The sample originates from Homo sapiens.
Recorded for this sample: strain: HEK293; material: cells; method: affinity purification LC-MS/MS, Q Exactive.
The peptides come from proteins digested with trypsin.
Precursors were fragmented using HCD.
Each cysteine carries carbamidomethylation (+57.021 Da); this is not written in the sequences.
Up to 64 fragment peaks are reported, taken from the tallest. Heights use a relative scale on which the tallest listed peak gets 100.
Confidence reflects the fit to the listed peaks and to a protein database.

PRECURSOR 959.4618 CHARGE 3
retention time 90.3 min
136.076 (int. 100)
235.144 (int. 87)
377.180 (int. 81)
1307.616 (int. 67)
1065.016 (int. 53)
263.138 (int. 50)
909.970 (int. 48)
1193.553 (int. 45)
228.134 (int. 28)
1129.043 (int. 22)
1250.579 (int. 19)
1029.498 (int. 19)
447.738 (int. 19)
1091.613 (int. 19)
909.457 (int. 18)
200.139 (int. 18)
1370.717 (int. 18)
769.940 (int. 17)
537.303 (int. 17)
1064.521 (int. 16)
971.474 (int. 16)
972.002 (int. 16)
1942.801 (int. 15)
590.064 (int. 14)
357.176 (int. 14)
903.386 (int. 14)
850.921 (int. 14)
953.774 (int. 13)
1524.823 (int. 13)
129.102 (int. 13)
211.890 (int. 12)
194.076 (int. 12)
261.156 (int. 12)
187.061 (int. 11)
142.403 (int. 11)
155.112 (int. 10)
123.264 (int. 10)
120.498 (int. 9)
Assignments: 261.156 -> y2, 537.303 -> y4, 1370.717 -> y11, 971.474 -> y16²⁺, 1064.521 -> y18²⁺, 1129.043 -> y19²⁺, 1193.553 -> y20²⁺, 263.138 -> b2, 377.180 -> b3, 129.102 -> y1-H2O, 235.144 -> a2, 200.139 -> internal-NL-CO, 228.134 -> internal-NL, 357.176 -> internal-NLE, 136.076 -> immonium Y, 1065.016 -> y18²⁺+i
Match: YVNLEEADNQTLDSYRNEIAYLNK selected as M+1 (85%)
Modifications: none; Theoretical neutral mass: 2874.3672 Da; Bond coverage: 9 of 23; From protein: Dual specificity protein kinase TTK (TTK, P33981); Protein positions: 554-577; Species: Homo sapiens; Neutral mass: 2875.364 Da (M+1 peak)